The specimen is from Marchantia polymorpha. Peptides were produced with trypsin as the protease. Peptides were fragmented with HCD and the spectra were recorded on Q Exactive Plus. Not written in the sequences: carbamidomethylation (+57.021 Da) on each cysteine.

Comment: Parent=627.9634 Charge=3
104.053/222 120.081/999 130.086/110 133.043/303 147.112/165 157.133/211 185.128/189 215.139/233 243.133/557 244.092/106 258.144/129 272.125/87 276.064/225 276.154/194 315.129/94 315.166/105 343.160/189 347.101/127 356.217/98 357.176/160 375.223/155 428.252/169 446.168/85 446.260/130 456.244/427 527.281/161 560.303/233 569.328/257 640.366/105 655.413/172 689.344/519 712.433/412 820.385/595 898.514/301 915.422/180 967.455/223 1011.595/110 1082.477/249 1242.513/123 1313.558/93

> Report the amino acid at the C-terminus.
K = lysine.

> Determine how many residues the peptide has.
Length: 17 residues.

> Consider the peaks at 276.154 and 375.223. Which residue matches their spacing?
Taking the difference yields 99.069, in agreement with valine (V), residue mass 99.068.

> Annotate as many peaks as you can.
104.053  M immonium
120.081  F immonium
130.086  y1-NH3
133.043  C(cam) immonium
147.112  y1
157.133  a2
185.128  b2
244.092  int EN
258.144  y2-H2O
272.125  int GDV
276.064  int CD
276.154  y2
315.129  int ENA
343.160  int AGDV
347.101  int ACD
357.176  b4
375.223  y3
428.252  y4-H2O
446.168  int MENA
446.260  y4
456.244  b5
560.303  y5
569.328  b6
640.366  b7
689.344  y6
820.385  y7
915.422  b9
967.455  y8
1082.477  y9
1242.513  y10
1313.558  y11

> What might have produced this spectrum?
1. IAGDVLACDFMENAVEK (confident, 99%)

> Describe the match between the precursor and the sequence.
Using the theoretical m/z of 627.9622, one obtains an error of +1.9 ppm.